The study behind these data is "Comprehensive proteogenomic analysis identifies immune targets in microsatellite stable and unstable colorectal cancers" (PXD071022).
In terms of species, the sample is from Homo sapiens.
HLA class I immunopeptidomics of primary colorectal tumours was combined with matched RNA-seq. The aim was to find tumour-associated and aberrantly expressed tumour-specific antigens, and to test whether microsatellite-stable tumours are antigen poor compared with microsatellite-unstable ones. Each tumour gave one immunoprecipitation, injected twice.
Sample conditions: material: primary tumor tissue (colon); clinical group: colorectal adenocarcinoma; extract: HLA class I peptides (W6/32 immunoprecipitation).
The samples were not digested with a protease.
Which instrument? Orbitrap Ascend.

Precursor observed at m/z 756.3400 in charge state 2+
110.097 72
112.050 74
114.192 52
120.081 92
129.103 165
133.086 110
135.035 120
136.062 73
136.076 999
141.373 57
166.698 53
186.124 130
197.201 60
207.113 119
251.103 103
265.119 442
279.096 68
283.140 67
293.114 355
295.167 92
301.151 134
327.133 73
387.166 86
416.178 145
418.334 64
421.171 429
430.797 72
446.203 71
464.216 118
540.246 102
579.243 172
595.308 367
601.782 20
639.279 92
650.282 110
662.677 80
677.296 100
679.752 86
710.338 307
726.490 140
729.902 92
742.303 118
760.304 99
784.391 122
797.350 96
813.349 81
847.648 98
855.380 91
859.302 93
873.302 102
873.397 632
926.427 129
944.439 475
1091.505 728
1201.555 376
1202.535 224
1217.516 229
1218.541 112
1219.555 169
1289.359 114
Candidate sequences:
#1 YEQFAYDGKDYL (confidence 99%)
PTMs: none; Molecular formula: C71H94N14O23; Theoretical neutral mass: 1510.6616 Da; Precursor mass error: +2.5 ppm; Bond coverage: 7 of 11; Protein: HLA class I histocompatibility antigen, alpha chain E (HLA-E, P13747); Position in protein: 134-145; Measured neutral mass: 1510.665 Da; Residues the ladder does not order: Y1-E2, G8-D10, Y11-L12
Peak identities: 120.081 -> imm. F; 136.076 -> imm. Y; 186.124 -> internal GK; 251.103 -> internal YD-CO; 265.119 -> a2; 279.096 -> internal YD; 293.114 -> b2; 295.167 -> y2; 301.151 -> internal DGK; 416.178 -> internal DGKD; 421.171 -> b3; 464.216 -> y8-NH3^2; 595.308 -> y5; 601.782 -> y10-NH3^2; 639.279 -> b5; 710.338 -> y6; 855.380 -> y7-H2O; 873.397 -> y7; 926.427 -> y8-H2O; 944.439 -> y8; 1091.505 -> y9; 1201.555 -> y10-H2O; 1202.535 -> y10-NH3; 1217.516 -> b10; 1219.555 -> y10